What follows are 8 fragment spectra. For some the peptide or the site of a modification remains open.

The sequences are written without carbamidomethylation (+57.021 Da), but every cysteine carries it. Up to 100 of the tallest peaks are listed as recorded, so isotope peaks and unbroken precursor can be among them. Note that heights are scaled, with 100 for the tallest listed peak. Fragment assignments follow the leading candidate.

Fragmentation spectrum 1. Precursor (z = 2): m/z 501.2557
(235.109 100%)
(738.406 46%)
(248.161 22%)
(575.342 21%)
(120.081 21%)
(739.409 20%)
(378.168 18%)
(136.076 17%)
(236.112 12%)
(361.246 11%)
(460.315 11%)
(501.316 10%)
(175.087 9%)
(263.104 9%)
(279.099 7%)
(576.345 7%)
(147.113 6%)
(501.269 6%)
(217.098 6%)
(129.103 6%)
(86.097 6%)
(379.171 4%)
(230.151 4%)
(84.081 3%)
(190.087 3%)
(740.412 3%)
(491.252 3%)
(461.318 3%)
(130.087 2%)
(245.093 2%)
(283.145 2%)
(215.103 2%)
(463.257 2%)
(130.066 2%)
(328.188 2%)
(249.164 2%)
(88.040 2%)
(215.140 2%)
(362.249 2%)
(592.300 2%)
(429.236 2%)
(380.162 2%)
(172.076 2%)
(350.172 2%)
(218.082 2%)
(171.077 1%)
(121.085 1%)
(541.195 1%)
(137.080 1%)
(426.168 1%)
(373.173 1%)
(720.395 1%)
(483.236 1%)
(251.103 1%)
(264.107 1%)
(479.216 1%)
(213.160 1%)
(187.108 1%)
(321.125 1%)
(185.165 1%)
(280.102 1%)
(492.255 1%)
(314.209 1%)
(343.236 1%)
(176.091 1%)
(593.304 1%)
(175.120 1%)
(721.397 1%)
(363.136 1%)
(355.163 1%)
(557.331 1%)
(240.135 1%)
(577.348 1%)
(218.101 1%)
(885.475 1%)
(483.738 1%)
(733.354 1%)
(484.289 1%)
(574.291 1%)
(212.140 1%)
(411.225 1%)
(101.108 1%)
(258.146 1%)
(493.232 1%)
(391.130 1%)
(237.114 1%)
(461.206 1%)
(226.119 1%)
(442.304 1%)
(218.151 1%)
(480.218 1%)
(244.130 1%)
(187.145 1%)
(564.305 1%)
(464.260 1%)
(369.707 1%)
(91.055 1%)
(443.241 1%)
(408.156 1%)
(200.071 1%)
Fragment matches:
mz,ion
84.081,Imm-K-NH3
86.097,Imm-L/I
88.040,a1
101.108,Imm-K
120.081,Imm-F
121.085,Imm-F+i
129.103,y1-H2O
130.087,y1-NH3
136.076,Imm-Y
137.080,Imm-Y+i
147.113,y1
185.165,int. VI-CO
187.108,int. DV-CO
187.145,int. IT-CO
213.160,int. VI
215.103,int. DV
215.140,int. IT
230.151,y2-H2O
235.109,a2
236.112,a2+i
237.114,a2+2i
245.093,b2-H2O
248.161,y2
249.164,y2+i
251.103,int. YD-CO
263.104,b2
264.107,b2+i
279.099,int. YD
280.102,int. YD+i
314.209,int. VIT
328.188,int. DVI
343.236,y3-H2O
361.246,y3
362.249,y3+i
369.707,y6(2+)
378.168,int. YDV
379.171,int. YDV+i
408.156,b3-H2O
426.168,b3
429.236,int. DVIT
442.304,y4-H2O
443.241,y7(2+)
460.315,y4
461.318,y4+i
491.252,int. YDVI
492.255,int. YDVI+i
541.195,b4
557.331,y5-H2O
575.342,y5
576.345,y5+i
577.348,y5+2i
720.395,y6-H2O
721.397,y6-H2O+i
738.406,y6
739.409,y6+i
740.412,y6+2i
885.475,y7
Matches:
1) N[Deamidated]FYDVITK via the M+1 peak [0.99]
Stretches of unproven order: none

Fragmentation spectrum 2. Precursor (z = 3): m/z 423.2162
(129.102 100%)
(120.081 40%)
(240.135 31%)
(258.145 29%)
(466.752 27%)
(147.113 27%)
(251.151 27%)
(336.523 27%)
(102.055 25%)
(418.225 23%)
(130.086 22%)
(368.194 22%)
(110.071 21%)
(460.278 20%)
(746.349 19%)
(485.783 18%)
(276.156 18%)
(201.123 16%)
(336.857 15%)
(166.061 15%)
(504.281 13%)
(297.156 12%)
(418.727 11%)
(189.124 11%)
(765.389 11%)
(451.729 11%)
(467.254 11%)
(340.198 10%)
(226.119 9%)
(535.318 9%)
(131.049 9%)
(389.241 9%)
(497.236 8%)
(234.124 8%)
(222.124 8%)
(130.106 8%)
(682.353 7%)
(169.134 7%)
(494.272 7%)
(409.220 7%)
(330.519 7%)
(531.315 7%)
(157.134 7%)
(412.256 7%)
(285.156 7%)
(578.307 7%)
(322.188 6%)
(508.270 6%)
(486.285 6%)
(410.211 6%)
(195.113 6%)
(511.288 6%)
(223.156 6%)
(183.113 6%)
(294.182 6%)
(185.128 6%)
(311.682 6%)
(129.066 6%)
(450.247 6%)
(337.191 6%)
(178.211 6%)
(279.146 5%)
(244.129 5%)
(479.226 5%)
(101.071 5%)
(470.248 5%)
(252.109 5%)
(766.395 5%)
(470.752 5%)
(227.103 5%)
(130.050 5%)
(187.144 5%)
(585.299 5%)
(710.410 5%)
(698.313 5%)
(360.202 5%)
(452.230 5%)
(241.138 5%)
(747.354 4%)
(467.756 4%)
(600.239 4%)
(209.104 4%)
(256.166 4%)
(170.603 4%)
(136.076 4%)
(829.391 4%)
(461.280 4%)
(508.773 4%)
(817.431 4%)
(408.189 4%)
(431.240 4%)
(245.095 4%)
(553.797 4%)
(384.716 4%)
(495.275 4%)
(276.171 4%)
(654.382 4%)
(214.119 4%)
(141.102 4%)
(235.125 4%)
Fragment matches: no assignments
Matches: no peptide assigned

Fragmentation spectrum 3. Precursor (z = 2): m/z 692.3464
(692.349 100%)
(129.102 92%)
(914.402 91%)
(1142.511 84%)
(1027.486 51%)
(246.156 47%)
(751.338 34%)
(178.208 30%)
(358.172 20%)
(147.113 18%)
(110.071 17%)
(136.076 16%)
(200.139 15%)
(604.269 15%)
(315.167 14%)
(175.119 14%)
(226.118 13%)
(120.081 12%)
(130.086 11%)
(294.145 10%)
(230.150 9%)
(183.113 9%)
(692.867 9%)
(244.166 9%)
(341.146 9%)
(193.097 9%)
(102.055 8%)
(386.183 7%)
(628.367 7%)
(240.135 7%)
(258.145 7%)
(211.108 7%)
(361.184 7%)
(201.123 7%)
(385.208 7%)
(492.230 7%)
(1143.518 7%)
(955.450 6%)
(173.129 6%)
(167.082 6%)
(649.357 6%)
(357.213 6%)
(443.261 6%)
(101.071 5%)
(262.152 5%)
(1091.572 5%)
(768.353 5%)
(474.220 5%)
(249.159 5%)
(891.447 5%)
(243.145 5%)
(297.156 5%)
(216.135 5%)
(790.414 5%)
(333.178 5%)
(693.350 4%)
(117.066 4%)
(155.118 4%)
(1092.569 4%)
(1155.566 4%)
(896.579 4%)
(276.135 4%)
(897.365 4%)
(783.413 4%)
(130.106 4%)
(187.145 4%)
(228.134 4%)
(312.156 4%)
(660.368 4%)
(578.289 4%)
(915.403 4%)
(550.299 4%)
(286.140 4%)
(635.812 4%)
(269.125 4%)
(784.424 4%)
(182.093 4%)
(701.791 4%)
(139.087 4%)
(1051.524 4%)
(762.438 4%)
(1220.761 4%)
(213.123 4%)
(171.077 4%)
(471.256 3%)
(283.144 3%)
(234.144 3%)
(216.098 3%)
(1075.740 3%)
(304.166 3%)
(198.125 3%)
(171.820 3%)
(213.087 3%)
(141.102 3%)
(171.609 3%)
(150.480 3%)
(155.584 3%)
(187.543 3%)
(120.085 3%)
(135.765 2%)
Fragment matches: no assignments
Matches: no confident match

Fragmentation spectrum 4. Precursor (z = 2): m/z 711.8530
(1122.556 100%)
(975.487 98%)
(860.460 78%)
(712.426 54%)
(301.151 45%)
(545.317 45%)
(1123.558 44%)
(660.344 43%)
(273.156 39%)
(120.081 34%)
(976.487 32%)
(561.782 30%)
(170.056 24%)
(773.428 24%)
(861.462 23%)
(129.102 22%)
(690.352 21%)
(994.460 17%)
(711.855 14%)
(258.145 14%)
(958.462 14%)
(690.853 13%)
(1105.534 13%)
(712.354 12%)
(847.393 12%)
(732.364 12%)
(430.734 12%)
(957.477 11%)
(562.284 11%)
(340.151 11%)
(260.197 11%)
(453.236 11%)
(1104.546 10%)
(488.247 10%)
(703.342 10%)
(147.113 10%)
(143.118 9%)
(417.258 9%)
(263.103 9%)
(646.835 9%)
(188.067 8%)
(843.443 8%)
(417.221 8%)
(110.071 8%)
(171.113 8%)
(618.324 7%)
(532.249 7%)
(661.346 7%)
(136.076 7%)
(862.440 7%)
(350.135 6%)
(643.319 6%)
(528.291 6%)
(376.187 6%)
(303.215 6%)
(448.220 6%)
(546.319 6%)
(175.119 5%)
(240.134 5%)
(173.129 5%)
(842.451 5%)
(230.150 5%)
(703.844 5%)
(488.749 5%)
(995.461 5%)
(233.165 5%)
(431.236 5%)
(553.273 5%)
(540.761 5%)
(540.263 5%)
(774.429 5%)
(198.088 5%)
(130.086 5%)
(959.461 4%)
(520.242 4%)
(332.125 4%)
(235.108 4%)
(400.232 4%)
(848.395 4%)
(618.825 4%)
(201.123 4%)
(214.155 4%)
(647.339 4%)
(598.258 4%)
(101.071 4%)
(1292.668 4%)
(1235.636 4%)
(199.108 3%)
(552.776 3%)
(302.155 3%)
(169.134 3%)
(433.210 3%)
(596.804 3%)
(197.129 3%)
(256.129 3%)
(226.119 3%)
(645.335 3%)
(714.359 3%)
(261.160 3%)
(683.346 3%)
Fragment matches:
mz,ion
101.071,Imm-Q
120.081,Imm-F
129.102,y1-H2O
130.086,y1-NH3
143.118,int. GL-CO
147.113,y1
171.113,int. GL
173.129,int. SL-CO
201.123,int. SL
233.165,int. LF-CO
235.108,int. FD-CO
261.160,int. LF
263.103,int. FD
303.215,y2
332.125,int. FDS-H2O
350.135,int. FDS
376.187,int. LFD
400.232,y3-NH3
417.258,y3
430.734,y7(2+)
431.236,y7(2+)+i
433.210,int. GLFD
488.247,y8(2+)
488.749,y8(2+)+i
528.291,y4-NH3
545.317,y4
546.319,y4+i
552.776,y9-H2O(2+)
553.273,y9-NH3(2+)
561.782,y9(2+)
562.284,y9(2+)+i
618.324,y10(2+)
618.825,y10(2+)+i
643.319,y5-NH3
646.835,y11(2+)
647.339,y11(2+)+i
660.344,y5
661.346,y5+i
773.428,y6
774.429,y6+i
842.451,y7-H2O
843.443,y7-H2O+i
860.460,y7
861.462,y7+i
957.477,y8-H2O
958.462,y8-NH3
959.461,y8-NH3+i
975.487,y8
976.487,y8+i
1104.546,y9-H2O
1105.534,y9-NH3
1122.556,y9
1123.558,y9+i
1235.636,y10
1292.668,y11
Matches:
1) [Acetyl]-SGLFDSLDQNRK via the M+1 peak [0.99]
Stretches of unproven order: none

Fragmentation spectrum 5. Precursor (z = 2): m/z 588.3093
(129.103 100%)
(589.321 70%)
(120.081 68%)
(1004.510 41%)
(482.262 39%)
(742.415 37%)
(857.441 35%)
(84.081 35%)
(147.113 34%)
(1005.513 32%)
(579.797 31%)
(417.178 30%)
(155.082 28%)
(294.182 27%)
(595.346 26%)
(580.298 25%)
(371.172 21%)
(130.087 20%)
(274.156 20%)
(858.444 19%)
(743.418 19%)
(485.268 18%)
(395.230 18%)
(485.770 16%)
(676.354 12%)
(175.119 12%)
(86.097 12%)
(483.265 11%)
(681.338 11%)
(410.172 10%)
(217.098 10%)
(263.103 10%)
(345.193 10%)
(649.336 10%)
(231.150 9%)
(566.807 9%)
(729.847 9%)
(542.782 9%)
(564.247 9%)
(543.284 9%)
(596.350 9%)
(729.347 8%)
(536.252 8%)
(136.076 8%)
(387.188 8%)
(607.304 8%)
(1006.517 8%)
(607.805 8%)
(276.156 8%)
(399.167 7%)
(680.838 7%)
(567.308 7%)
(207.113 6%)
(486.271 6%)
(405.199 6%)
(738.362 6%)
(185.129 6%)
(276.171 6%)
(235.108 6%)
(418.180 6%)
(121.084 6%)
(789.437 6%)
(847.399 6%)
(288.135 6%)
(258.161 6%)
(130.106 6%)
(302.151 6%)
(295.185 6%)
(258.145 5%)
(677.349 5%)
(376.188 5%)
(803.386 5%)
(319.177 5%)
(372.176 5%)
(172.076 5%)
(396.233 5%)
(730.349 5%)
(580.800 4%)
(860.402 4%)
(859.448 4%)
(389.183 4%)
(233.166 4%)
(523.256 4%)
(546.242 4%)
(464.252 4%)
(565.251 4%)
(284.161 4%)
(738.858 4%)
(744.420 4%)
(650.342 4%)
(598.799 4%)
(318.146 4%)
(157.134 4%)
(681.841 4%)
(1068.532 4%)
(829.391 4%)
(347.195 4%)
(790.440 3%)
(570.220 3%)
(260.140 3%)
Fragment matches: no assignments
Matches: none found

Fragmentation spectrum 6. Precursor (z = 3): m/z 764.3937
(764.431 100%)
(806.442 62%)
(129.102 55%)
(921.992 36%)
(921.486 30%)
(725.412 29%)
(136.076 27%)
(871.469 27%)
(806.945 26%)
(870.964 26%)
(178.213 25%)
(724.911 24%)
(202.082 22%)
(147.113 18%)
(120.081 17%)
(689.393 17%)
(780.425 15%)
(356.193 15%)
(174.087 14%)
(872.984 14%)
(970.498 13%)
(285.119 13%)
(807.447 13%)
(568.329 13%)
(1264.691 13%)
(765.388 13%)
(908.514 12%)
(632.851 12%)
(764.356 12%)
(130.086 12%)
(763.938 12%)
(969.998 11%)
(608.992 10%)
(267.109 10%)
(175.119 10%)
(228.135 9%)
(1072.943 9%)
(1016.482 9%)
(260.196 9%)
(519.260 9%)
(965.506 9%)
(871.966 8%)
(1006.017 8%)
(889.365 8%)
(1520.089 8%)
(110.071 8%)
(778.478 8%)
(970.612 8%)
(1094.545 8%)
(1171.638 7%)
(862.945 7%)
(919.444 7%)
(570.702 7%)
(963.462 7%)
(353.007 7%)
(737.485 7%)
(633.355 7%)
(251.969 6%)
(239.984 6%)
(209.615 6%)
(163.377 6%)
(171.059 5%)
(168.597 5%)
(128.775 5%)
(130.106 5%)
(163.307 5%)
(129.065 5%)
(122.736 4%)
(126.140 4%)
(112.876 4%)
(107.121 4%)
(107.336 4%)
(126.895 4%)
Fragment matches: no assignments
Matches: none found

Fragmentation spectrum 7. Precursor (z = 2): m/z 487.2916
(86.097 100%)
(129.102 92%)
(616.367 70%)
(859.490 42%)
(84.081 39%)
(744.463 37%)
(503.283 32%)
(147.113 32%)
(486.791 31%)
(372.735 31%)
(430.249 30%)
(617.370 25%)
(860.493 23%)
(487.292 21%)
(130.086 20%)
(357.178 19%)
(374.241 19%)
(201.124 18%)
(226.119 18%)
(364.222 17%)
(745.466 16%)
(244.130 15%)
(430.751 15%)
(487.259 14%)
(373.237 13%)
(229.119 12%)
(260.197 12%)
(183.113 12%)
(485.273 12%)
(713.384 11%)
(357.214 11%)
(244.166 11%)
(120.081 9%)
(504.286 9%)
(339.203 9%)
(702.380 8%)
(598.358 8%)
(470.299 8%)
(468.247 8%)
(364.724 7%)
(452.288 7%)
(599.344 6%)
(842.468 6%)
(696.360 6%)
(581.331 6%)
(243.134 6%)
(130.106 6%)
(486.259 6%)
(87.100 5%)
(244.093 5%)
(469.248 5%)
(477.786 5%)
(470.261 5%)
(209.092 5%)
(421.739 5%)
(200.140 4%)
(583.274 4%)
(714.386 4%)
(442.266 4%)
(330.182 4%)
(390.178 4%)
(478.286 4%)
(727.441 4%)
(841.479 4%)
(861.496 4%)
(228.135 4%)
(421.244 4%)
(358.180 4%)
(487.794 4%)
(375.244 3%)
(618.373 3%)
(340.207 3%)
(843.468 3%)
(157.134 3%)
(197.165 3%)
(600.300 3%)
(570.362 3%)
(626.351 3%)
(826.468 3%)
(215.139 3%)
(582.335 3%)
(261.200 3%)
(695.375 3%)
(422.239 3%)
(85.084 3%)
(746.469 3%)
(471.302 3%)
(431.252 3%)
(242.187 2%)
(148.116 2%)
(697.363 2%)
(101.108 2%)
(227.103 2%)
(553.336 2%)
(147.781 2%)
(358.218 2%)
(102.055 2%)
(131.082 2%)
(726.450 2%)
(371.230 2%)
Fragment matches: no assignments
Matches: none found

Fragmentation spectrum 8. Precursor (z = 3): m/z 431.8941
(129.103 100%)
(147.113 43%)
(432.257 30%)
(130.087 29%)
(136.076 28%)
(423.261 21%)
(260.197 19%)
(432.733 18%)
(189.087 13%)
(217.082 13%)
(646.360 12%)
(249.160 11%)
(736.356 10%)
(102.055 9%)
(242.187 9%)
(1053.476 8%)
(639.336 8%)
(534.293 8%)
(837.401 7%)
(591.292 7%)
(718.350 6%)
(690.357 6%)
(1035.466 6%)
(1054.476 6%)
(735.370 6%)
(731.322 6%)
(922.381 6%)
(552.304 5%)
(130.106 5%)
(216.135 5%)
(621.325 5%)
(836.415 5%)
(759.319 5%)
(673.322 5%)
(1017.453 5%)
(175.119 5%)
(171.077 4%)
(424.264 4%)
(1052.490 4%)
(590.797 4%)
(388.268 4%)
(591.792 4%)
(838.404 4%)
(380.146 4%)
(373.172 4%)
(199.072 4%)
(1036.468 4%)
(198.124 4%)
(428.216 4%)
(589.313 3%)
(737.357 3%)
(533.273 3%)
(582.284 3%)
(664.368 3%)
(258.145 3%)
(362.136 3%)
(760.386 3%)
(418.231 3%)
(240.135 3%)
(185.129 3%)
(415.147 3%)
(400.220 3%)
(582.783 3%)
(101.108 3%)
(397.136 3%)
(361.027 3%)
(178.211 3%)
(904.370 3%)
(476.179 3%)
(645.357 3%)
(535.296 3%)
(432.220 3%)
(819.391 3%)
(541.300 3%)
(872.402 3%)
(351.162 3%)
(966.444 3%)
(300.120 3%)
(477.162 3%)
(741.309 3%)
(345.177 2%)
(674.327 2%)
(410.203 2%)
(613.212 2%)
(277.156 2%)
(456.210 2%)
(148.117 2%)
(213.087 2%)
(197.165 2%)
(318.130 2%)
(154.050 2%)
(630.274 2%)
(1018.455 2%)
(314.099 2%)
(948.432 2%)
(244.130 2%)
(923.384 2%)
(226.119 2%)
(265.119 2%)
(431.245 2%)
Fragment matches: no assignments
Matches: no reliable match

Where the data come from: Sample: Borreliella burgdorferi.